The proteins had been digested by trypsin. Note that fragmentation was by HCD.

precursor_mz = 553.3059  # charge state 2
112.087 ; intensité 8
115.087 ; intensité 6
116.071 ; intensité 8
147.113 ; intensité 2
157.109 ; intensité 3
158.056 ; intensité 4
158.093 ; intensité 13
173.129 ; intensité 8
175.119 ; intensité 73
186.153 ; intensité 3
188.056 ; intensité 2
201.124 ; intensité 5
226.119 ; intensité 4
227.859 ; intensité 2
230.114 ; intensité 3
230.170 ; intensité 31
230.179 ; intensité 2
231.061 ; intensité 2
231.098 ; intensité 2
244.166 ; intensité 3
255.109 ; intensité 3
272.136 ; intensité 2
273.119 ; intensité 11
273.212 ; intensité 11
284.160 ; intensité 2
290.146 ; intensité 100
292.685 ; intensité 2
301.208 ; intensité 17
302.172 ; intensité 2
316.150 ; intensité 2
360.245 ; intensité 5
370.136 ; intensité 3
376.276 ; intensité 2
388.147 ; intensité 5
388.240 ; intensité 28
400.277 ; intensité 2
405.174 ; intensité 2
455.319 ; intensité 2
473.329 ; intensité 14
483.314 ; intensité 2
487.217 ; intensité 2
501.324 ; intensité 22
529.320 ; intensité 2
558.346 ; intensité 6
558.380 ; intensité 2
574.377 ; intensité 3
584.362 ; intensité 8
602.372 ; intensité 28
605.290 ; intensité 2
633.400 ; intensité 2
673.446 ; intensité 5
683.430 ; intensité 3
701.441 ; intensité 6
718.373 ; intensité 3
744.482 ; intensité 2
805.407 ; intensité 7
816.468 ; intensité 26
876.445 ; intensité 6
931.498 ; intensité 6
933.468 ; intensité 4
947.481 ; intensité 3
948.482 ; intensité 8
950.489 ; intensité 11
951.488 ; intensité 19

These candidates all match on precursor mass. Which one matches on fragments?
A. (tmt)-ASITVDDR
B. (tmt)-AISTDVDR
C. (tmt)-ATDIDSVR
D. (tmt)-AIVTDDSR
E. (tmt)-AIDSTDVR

Chosen: A ((tmt)-ASITVDDR).

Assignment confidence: 0.99
Peaks accounted for: 112.087 [imm. R-NH3] | 157.109 [y1-H2O+] | 158.093 [y1-NH3+] | 173.129 [SI-CO internal] | 175.119 [y1+] | 201.124 [SI internal] | 230.170 [whole tag] | 231.061 [DD internal] | 272.136 [y2-H2O+] | 273.119 [y2-NH3+] | 273.212 [a1+] | 284.160 [SIT-H2O internal] | 290.146 [y2+] | 301.208 [b1+] | 302.172 [SIT internal] | 316.150 [TVD internal] | 360.245 [a2+] | 388.147 [y3-NH3+] | 388.240 [b2+] | 405.174 [y3+] | 473.329 [a3+] | 483.314 [b3-H2O+] | 487.217 [y4-NH3+] | 501.324 [b3+] | 574.377 [a4+] | 584.362 [b4-H2O+] | 602.372 [b4+] | 605.290 [y5+] | 673.446 [a5+] | 683.430 [b5-H2O+] | 701.441 [b5+] | 718.373 [y6+] | 805.407 [y7+] | 816.468 [b6+] | 931.498 [b7+]